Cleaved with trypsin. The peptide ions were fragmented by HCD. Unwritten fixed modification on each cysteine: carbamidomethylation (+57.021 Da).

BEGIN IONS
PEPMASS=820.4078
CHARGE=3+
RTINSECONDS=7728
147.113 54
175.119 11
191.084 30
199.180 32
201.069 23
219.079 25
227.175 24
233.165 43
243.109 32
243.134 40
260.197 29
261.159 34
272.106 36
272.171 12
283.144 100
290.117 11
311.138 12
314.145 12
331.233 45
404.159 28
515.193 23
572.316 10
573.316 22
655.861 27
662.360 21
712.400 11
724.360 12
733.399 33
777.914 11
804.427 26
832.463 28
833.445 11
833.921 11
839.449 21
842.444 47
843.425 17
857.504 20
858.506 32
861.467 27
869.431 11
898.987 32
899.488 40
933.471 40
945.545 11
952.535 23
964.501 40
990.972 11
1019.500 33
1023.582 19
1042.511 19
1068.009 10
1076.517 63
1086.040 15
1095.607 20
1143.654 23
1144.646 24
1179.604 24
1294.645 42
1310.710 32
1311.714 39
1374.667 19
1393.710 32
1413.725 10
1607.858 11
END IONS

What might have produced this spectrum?
MSANQMIEMLSQDHTNLAIALK (99%)

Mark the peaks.
y1 at 147.113 | y15 2+ at 842.444 | y3 at 331.233 | y17 2+ at 964.501 | y16 2+ 13C at 899.488 | y12 13C at 1311.714 | b3-H2O at 272.106 | y12 at 1310.710 | y16 2+ at 898.987 | a2 at 191.084 | y2 at 260.197 | b4 at 404.159 | y12 2+ at 655.861 | b2 at 219.079 | b2-H2O at 201.069 | b5-NH3 at 515.193 | y10 at 1095.607 | internal-ANQ at 314.145 | b3 at 290.117 | y15-H2O 2+ at 833.445 | y15-NH3 2+ at 833.921 | y14 2+ at 777.914 | y13 2+ at 712.400